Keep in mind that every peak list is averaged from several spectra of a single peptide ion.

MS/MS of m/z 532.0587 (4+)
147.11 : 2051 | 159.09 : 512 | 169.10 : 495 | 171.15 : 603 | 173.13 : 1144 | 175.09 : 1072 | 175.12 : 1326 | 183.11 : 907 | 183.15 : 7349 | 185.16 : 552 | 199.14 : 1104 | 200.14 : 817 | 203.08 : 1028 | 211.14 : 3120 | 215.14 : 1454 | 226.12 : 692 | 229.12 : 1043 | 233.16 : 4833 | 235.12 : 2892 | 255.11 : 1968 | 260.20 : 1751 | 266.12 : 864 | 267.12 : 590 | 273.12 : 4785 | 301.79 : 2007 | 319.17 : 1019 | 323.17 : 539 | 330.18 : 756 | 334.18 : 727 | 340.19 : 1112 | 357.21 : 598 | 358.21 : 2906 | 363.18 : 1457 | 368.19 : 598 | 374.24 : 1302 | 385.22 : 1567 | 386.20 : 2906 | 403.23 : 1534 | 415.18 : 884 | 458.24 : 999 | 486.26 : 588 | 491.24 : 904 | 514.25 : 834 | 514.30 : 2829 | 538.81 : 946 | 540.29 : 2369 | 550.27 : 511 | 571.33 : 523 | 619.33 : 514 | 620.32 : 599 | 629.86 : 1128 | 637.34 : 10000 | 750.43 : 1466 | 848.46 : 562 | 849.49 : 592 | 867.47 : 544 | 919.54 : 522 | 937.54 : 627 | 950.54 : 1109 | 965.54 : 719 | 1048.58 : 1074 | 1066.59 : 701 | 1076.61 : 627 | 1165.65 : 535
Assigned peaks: [(147.11, "y1"), (403.23, "y3"), (540.29, "y4"), (637.34, "y5"), (319.17, "y5++"), (750.43, "y6"), (849.49, "y7"), (950.54, "y8"), (211.14, "b2"), (1076.61, "b10"), (538.81, "b10++"), (385.22, "y3-H2O"), (386.20, "y3-NH3"), (620.32, "y5-NH3"), (629.86, "b12-H2O++"), (183.15, "a2"), (169.10, "int. PA"), (235.12, "int. PH"), (266.12, "int. HQ"), (363.18, "int. PHQ"), (491.24, "int. PHQQ")]
First choice: PLEGIERPALVTVLPHQQK [confident]
Formula: C96H161N27O27; Intensity explained: 48%; Taxon: Escherichia coli; Stretches of unproven order: P1-L2, E3-L10

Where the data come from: Sample source (organism): Escherichia coli. The peptide ions were fragmented by HCD.